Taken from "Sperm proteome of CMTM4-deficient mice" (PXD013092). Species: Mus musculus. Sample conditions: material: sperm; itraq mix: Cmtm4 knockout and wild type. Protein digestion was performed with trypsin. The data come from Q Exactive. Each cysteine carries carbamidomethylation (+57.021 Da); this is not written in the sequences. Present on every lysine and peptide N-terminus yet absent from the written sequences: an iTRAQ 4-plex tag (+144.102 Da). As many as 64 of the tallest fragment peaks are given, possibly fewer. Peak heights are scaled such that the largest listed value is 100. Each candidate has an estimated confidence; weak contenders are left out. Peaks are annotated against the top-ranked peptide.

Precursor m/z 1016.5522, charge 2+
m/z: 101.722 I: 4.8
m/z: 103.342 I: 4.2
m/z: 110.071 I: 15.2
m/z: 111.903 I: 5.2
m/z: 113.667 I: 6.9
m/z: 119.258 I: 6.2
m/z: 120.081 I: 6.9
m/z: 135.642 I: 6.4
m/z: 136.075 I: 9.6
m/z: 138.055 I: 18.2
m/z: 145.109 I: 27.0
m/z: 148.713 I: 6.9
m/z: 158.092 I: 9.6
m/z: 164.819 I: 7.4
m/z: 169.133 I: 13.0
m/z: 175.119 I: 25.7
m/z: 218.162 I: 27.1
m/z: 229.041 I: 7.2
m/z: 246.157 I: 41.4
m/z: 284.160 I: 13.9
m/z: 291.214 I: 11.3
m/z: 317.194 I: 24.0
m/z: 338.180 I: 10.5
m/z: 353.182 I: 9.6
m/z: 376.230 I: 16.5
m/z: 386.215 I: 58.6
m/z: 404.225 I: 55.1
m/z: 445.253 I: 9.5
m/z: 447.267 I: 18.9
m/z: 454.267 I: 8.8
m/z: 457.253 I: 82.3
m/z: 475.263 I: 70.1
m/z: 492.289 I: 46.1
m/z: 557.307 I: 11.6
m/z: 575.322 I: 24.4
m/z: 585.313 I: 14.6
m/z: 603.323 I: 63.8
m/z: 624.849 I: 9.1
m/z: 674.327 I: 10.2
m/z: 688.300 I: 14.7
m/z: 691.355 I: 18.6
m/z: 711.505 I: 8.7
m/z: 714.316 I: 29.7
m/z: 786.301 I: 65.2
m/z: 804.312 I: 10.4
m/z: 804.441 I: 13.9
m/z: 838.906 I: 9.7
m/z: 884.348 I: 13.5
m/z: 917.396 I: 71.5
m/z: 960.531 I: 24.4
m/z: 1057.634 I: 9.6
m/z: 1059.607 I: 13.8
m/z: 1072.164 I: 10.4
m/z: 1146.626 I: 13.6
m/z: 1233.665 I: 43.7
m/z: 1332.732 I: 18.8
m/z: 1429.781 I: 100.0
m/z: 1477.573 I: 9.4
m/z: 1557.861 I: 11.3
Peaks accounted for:
ion	m/z
y1	175.119
y7	691.355
y8	804.441
y10	960.531
y11	1059.607
y12	1146.626
y13	1233.665
y14	1332.732
y15	1429.781
b1	246.157
b2	317.194
b3	404.225
b4	475.263
b5	603.323
y1-NH3	158.092
y7-NH3	674.327
b3-H2O	386.215
b4-H2O	457.253
b5-H2O	585.313
a1	218.162
a3	376.230
a4	447.267
internal PVS	284.160
intact tag	145.109
Proposed sequence: TASAQPVSSVGVLGLGTMGR (prob. 99%)
PTMs: only the fixed ones; Formula: C83[13C]3H150N25[15N]O28S; Monoisotopic mass: 2031.0905 Da; Precursor mass error: -0.3 ppm; Matched intensity: 61%; Bond coverage: 13 of 19; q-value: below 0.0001; Source protein: Peroxisomal bifunctional enzyme (Ehhadh, Q9DBM2); Neutral mass: 2031.090 Da; Order taken from the database: G11-V12, G14-G19